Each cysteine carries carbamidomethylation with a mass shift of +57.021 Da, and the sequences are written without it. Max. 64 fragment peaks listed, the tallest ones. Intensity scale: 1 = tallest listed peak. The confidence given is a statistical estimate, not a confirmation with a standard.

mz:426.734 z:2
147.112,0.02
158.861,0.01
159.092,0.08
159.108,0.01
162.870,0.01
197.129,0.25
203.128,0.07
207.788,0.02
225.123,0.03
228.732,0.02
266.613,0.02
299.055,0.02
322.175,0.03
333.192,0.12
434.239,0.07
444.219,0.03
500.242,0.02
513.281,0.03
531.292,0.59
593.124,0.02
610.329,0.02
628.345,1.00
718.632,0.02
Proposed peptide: (pyro)-QLPPTWK
P(correct): 99%
Modified residues: cyclisation to pyroglutamate on the N-terminus; Elemental formula: C42H61N9O10; Cleavages seen: 5 of 6; Protein match: Small ribosomal subunit protein uS15 (rps-13, P51404); Precursor neutral mass: 851.453 Da; Residues whose order the peaks leave open: Q1-L2
Explained peaks:
147.112,0.02 [y1]
158.861,0.01 [?]
159.092,0.08 [W immonium]
159.108,0.01 [?]
162.870,0.01 [?]
197.129,0.25 [a2]
203.128,0.07 [?]
207.788,0.02 [?]
225.123,0.03 [b2]
228.732,0.02 [?]
266.613,0.02 [?]
299.055,0.02 [?]
322.175,0.03 [b3]
333.192,0.12 [y2]
434.239,0.07 [y3]
444.219,0.03 [?]
500.242,0.02 [?]
513.281,0.03 [y4-H2O]
531.292,0.59 [y4]
593.124,0.02 [?]
610.329,0.02 [y5-H2O]
628.345,1.00 [y5]
718.632,0.02 [?]

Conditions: Sample species: Caenorhabditis elegans. Sample conditions: material: whole worm lysate, RNA bait pulldown; time: gravid adult; medium: NGM plates with E. coli HB101. The protease used was trypsin. Mass spectrometer used: Q Exactive. Fragment m/z values are singly charged equivalents where a charge could be assigned, and as recorded otherwise.